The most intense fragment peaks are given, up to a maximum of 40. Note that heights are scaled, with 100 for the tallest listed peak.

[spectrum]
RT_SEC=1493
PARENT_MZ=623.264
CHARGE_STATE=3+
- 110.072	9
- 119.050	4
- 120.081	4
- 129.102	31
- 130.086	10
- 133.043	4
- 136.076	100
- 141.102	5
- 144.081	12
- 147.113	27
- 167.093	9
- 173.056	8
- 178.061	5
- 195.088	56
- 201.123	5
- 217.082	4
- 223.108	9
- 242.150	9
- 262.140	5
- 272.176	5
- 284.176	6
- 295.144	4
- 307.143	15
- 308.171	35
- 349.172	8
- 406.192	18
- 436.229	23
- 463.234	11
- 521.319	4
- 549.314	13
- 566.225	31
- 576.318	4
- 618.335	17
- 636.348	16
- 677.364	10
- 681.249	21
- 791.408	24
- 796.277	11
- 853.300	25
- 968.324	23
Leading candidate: GHIQLSYTDGDDC(cam)GSDK - high, 99%
Modifications: carbamidomethylation on C13 | Calculated mass: 1866.7690 Da | Matched intensity: 81% | Backbone bonds with an ion: 14 of 16 | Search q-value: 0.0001 | Protein match: Cation-independent mannose-6-phosphate receptor (Igf2r, Q07113) | Residues: 554-570 | Neutral mass: 1866.770 Da | Stretches of unproven order: G1-H2, Y7-T8
Annotation: [(147.113, "y1"), (262.140, "y2"), (349.172, "y3"), (406.192, "y4"), (566.225, "y5"), (681.249, "y6"), (796.277, "y7"), (853.300, "y8"), (968.324, "y9"), (195.088, "b2"), (308.171, "b3"), (436.229, "b4"), (549.314, "b5"), (636.348, "b6"), (129.102, "y1-H2O"), (130.086, "y1-NH3"), (618.335, "b6-H2O"), (167.093, "a2"), (521.319, "a5"), (173.056, "internal-DG"), (201.123, "internal-LS"), (217.082, "internal-TD"), (242.150, "internal-IQ"), (110.072, "imm(H)"), (133.043, "imm(C(cam))"), (136.076, "imm(Y)")]

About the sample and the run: Biological source: Mus musculus. The sample: fraction: SAX fraction pH 3. Protease for the digest: trypsin. The fragments were produced by HCD.